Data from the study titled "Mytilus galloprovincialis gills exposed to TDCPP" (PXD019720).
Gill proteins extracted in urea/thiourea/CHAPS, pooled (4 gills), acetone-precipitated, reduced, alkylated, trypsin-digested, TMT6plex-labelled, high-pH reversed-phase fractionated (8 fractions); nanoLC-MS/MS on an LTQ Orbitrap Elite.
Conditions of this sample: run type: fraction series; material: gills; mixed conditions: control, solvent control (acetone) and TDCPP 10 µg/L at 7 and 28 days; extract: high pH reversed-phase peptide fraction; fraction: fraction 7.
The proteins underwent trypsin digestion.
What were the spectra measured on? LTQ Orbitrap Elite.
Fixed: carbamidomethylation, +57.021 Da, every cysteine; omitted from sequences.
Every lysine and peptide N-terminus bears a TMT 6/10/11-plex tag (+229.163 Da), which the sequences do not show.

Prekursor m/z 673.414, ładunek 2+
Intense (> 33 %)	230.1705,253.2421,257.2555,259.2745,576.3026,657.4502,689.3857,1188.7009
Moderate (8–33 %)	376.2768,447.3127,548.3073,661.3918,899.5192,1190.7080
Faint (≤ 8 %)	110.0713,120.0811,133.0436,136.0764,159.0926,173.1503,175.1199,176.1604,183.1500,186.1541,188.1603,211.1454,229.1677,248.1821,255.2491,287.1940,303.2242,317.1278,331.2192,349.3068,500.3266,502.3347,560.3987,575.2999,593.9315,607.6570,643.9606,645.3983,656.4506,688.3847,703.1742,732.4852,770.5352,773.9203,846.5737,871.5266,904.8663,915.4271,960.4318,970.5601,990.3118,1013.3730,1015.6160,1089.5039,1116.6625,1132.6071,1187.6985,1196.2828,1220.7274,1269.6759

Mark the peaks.
376.2768 = y1; 447.3127 = y2; 560.3987 = y3; 657.4502 = y4; 770.5352 = y5; 1015.6160 = y8; 331.2192 = b1; 576.3026 = b4; 689.3857 = b5; 899.5192 = b7; 970.5601 = b8; 303.2242 = a1; 548.3073 = a4; 661.3918 = a5; 871.5266 = a7; 230.1705 = intact tag

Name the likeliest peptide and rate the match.
TGGMIPLAK
Certainty: 0.90

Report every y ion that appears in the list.
y1, y2, y3, y4, y5 and y8.

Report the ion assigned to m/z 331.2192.
m/z 331.2192 is identified as b1, representing the first residue (T), charge 1+.

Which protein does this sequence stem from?
Putative C1q domain containing protein MgC1q5 (MgC1q5, F0V442), residues 66 to 74 (shared; other genes: 2).